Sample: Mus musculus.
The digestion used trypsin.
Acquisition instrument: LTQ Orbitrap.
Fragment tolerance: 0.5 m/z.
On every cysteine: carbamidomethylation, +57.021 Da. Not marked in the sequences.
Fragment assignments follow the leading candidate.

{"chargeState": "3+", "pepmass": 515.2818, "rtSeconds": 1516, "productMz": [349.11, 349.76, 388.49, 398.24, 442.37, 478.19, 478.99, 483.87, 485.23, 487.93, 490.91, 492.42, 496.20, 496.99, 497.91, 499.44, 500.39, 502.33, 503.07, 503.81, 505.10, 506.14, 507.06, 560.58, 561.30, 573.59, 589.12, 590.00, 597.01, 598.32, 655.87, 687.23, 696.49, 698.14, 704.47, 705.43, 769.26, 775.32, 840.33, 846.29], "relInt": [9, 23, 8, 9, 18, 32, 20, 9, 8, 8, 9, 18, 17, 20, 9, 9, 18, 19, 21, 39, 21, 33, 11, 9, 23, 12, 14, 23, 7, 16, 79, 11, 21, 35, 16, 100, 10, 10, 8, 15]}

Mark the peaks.
ion	m/z
y4	398.24
y5	561.30
y6	698.14
y6++	349.76
y7	769.26
y8	840.33
y9++	478.19
y11++	598.32
y12++	655.87
y13++	705.43
b3	349.11
b7	775.32
b7++	388.49
b8	846.29
b9++	492.42
b10++	573.59
b6-NH3 or b13-H2O++	687.23
b13++ or y13-H2O++	696.49

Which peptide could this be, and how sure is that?
K[Label:13C(6)]VDQLNAAHYSTGK[Label:13C(6)] - 99%

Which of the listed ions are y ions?
y4, y5, y6, y7, y8, y9, y11, y12 and y13.

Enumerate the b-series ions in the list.
b3, b7, b8, b9 and b10.